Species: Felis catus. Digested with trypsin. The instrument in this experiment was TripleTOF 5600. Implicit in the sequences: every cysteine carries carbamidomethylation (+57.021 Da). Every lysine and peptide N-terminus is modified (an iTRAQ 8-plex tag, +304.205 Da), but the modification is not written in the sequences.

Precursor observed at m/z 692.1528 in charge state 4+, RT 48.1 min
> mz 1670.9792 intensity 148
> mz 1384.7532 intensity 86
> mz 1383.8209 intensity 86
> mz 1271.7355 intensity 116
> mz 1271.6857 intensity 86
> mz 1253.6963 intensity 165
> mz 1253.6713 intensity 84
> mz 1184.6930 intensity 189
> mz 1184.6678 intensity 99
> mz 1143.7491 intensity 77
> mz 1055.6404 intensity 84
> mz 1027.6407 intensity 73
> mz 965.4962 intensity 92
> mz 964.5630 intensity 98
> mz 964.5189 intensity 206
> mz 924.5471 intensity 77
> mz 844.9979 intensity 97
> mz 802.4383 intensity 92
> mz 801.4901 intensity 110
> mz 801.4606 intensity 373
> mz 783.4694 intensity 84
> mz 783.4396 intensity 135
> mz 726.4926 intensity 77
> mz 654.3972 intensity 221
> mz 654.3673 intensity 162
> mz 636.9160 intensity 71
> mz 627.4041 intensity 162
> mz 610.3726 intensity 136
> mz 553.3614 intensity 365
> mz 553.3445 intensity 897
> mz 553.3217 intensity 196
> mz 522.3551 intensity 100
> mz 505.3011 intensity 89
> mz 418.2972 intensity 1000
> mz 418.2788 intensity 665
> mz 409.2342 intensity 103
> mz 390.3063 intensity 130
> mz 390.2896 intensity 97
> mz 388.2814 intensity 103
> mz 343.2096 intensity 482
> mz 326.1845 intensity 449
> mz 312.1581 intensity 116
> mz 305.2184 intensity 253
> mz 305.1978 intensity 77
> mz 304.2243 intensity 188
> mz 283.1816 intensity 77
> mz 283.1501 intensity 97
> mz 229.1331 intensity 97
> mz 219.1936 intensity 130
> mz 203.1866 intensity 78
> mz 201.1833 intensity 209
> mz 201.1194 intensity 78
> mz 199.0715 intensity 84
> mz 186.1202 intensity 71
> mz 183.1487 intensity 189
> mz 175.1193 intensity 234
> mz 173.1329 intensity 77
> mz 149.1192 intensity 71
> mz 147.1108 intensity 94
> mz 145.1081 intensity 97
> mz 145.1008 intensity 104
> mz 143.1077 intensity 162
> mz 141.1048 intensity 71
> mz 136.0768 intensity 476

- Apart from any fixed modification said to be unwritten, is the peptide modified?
  The answer is no.

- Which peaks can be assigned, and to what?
  175.1193 is y(1)+ +R | 343.2096 is y(3)+ +PA | 553.3445 is y(5)+ +PI | 654.3972 is y(6)+ +T | 801.4606 is y(7)+ +F | 964.5189 is y(8)+ +Y | 783.4396 is y(18)+++ | 418.2972 is b(1)+ +L | 1143.7491 is b(5)+ | 636.9160 is b(6)++ +E | 801.4901 is b(9)++ +SLE | 844.9979 is b(10)++ +S | 229.1331 is y(2)-NH3+ | 326.1845 is y(3)-NH3+ | 1670.9792 is b(10)-H2O+ | 390.3063 is a(1)+ | 136.0768 is immonium Y

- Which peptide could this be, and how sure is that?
  LPPKVESLESLYFTPIPAR 99%

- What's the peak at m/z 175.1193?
  At m/z 175.1193: y(1)+, corresponding to the last residue (R), charge 1+.

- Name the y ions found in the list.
  y1, y3, y5, y6, y7, y8 and y18.

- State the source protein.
  Nuclear mitotic apparatus protein 1 N-terminal hook domain-containing protein (NUMA1, A0ABI8A9V2), residues 1770 to 1788.

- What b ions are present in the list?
  b1, b5, b6, b9 and b10.